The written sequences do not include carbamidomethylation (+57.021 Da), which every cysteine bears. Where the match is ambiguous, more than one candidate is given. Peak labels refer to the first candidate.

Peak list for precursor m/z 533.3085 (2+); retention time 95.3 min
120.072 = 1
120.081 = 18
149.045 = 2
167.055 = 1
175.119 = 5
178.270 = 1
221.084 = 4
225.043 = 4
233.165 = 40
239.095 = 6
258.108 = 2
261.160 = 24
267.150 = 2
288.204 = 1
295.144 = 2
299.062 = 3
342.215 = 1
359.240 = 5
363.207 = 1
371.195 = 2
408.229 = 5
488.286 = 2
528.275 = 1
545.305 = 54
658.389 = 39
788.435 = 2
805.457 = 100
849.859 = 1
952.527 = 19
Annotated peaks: 175.119 = y1 +R, 288.204 = y2 +I, 359.240 = y3 +A, 488.286 = y4 +E, 545.305 = y5 +G, 658.389 = y6 +I, 805.457 = y7 +F, 952.527 = y8 +F, 261.160 = b2 +LF, 408.229 = b3 +F, 342.215 = y3-NH3, 528.275 = y5-NH3, 788.435 = y7-NH3, 233.165 = a2, 258.108 = int(GEA), 267.150 = int(FF-CO), 295.144 = int(FF), 371.195 = int(IGEA), 120.081 = imm F
What it could be:
- LFFIGEAIR [very high]
Modified residues: none
Molecular formula: C52H80N12O12
Theoretical neutral mass: 1064.6019 Da
Bond coverage: 8 of 8
Residues whose order the peaks leave open: none

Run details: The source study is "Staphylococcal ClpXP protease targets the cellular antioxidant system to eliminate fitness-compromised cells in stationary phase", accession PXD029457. Derived from Staphylococcus aureus. The proteins were cleaved with trypsin. Spectrometer: Orbitrap Fusion Lumos.